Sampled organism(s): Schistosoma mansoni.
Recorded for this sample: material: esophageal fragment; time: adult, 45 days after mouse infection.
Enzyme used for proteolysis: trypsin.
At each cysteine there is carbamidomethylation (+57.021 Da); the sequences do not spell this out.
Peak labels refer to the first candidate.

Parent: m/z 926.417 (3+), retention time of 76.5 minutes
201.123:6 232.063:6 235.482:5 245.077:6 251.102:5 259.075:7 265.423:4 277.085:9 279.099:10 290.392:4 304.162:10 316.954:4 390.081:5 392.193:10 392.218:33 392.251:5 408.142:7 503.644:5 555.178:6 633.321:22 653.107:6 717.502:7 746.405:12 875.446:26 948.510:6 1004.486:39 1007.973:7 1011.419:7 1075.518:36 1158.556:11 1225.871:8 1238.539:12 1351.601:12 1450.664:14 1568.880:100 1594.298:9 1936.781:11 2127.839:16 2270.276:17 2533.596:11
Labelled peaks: 304.162 (y2+), 633.321 (y5+), 746.405 (y6+), 875.446 (y7+), 1004.486 (y8+), 1075.518 (y9+), 1351.601 (y11+), 1450.664 (y12+), 279.099 (b2+), 408.142 (b3+), 555.178 (b4+), 251.102 (a2+)
Candidate: YDEM(ox)VDAMKEVVEM(ox)AEELTVEER, probability 90%; YDEMVDAM(ox)KEVVEM(ox)AEELTVEER, probability 5%
Chemical formula: C115H185N27O46S3
Share of listed intensity explained: 37%
Bond coverage: 11 of 22
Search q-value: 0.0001
Organism: Schistosoma mansoni